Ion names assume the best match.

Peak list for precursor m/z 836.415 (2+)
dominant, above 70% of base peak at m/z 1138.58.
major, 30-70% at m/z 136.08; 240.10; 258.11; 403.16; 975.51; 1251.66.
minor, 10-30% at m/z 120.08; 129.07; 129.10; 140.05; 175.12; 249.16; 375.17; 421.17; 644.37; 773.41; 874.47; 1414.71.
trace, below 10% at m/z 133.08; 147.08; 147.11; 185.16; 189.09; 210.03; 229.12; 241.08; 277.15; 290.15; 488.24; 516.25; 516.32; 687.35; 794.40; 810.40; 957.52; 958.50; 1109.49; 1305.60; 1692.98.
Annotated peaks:
175.12 y1 +R
290.15 y2 +D
516.32 y4 +LL
644.37 y5 +Q
773.41 y6 +E
874.47 y7 +T
975.51 y8 +T
1138.58 y9 +Y
1251.66 y10 +L
1414.71 y11 +Y
258.11 b2 +EQ
421.17 b3 +Y
240.10 b2-H2O
241.08 b2-NH3
403.16 b3-H2O
516.25 b4-H2O
229.12 internal-LD
249.16 internal-YL-CO
277.15 internal-YL
136.08 immonium Y
Candidates:
* EQYLYTTEQLLDR	99%
Modifications: none | Theoretical neutral mass: 1670.8152 Da | Intensity explained: 79% | Protein match: AAA+ ATPase domain-containing protein (NEMVEDRAFT_v1g107005, A7S706) | Residues the ladder does not order: E1-Q2

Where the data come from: The biological material was derived from Nematostella vectensis. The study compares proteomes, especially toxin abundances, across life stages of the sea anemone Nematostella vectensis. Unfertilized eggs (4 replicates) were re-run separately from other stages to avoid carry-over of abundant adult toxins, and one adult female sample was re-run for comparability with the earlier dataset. The digest was prepared with trypsin. These spectra were measured on Q Exactive. Where isotope peaks gave a fragment's charge, it was converted to its singly charged m/z.